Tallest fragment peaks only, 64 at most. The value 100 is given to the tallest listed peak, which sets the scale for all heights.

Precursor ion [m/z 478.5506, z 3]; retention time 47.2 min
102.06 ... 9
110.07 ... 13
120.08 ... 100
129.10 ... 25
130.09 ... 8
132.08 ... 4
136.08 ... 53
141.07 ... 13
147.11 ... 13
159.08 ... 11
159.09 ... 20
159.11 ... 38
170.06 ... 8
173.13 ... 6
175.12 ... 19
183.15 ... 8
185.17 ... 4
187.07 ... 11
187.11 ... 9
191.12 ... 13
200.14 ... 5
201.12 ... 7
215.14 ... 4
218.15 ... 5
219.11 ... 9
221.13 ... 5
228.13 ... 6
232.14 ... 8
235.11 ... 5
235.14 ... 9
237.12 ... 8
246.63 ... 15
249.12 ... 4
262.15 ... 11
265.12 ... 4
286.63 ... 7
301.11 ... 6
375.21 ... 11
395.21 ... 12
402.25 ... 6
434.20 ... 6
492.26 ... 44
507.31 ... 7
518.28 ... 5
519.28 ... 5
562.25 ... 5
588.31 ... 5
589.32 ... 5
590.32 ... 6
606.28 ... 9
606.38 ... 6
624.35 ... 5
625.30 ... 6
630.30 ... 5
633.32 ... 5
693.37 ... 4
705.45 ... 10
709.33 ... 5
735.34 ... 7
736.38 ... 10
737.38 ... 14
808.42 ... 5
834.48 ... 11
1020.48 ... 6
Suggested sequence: ADFTTYENPYGR, probability 99%
Modified residues: none; Chemical formula: C64H88N16O22; Theoretical neutral mass: 1432.6259 Da; Precursor mass error: +2.8 ppm; Backbone bonds with an ion: 6 of 11; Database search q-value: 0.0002; Observed mass: 1432.630 Da
Ions assigned: 102.06 is imm E; 120.08 is imm F; 136.08 is imm Y; 159.08 is a2; 175.12 is y1; 187.07 is b2; 232.14 is y2; 246.63 is y4 2+; 395.21 is y3; 492.26 is y4; 735.34 is y6

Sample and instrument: The specimen is from Maribacter sp. MAR_2009_72. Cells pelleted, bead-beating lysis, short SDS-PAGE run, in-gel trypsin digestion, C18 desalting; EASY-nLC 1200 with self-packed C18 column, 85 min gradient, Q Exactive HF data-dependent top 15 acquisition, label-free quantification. Conditions of this sample: strain: MAR_2009_72 (DSM 29384); material: cells; medium: HaHa_100V with 0.3 g/L casamino acids; treatment: galactose; dose: 2 g/L; time: harvest at OD600 0.25. Proteolysis: trypsin. The peptide ions were fragmented by HCD; the mass spectrometer was Q Exactive HF.